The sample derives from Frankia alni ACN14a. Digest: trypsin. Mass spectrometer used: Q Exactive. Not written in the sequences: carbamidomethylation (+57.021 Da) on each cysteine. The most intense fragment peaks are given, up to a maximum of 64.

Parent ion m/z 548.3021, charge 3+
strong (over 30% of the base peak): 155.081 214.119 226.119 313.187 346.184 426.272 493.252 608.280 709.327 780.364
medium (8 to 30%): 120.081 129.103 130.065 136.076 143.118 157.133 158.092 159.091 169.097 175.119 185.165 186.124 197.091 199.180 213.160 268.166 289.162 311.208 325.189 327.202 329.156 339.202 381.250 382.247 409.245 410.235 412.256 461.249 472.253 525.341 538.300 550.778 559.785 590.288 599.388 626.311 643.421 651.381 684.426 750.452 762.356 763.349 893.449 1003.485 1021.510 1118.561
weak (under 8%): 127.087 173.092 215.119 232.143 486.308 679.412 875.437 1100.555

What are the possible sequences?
{"VNVLVPGAIATDFGGGR": 0.99}

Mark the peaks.
y5 at 493.25 | y8 at 780.36 | b2 at 214.12 | y7 at 709.33 | b3 at 313.19 | y6 at 608.28 | internal PGA at 226.12 | b4 at 426.27 | y4 at 346.18 | internal PG at 155.08 | b8 at 750.45 | y8-H2O at 762.36 | immonium F at 120.08 | internal VL at 213.16 | y12-H2O++ at 550.78 | b5 at 525.34 | y1 at 175.12 | internal PGAI at 339.20 | internal NVL at 327.20 | y3 at 289.16 | internal VL-CO at 185.17 | a2 at 186.12 | b2-NH3 at 197.09 | y9 at 893.45 | internal VPGA at 325.19 | y12++ at 559.79 | y1-NH3 at 158.09 | y11 at 1021.51 | y4-NH3 at 329.16 | y12 at 1118.56 | b4-NH3 at 409.25 | y12-H2O at 1100.56 | y9-H2O at 875.44 | y2 at 232.14 | internal PG-CO at 127.09 | internal AT at 173.09 | b7 at 679.41